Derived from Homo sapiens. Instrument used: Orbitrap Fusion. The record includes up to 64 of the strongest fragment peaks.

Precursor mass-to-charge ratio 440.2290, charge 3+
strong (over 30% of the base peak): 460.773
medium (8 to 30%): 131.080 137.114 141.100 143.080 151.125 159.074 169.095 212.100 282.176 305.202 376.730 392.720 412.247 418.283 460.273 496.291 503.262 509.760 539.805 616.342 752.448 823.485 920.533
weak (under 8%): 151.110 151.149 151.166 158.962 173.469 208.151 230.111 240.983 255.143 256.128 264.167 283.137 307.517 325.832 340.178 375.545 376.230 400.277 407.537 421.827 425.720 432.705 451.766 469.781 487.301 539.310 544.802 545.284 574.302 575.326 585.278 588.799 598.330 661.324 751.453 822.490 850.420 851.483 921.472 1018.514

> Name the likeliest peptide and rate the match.
AASAPAK[Label:13C(6)15N(2)]ES[Phospho]PR[Label:13C(6)15N(4)]K[Label:13C(6)15N(2)]
Reliability: almost certain

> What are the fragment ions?
418.283 [y3 +PR[Label:13C(6)15N(4)]K[Label:13C(6)15N(2)]], 585.278 [y4 +S[Phospho]], 850.420 [y6 +K[Label:13C(6)15N(2)]E], 425.720 [y6(2+)], 921.472 [y7 +A], 1018.514 [y8 +P], 509.760 [y8(2+)], 545.284 [y9(2+) +A], 588.799 [y10(2+) +S], 143.080 [b2 +AA], 230.111 [b3 +S], 137.114 [y1-H2O], 400.277 [y3-H2O], 487.301 [y4-H3PO4], 616.342 [y5-H3PO4], 752.448 [y6-H3PO4], 376.730 [y6-H3PO4(2+)], 823.485 [y7-H3PO4], 412.247 [y7-H3PO4(2+)], 920.533 [y8-H3PO4], 460.773 [y8-H3PO4(2+)], 496.291 [y9-H3PO4(2+)], 539.805 [y10-H3PO4(2+)], 575.326 [y11-H3PO4(2+)], 212.100 [b3-H2O], 283.137 [b4-H2O], 131.080 [internal AS-CO], 141.100 [internal AP-CO], 159.074 [internal AS], 169.095 [internal AP], 208.151 [internal AK[Label:13C(6)15N(2)]], 256.128 [internal SAP], 264.167 [internal PR[Label:13C(6)15N(4)]], 305.202 [internal PAK[Label:13C(6)15N(2)]]

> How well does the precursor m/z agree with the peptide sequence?
Calculation gives m/z 440.2290, hence an error of 0.0 ppm.

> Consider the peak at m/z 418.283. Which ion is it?
m/z 418.283 corresponds to y3, i.e. the last 3 residues (PRK), charge 1+.

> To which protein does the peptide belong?
Treacle protein (TCOF1, Q13428), residues 373 to 384.

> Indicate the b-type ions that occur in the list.
b2 and b3.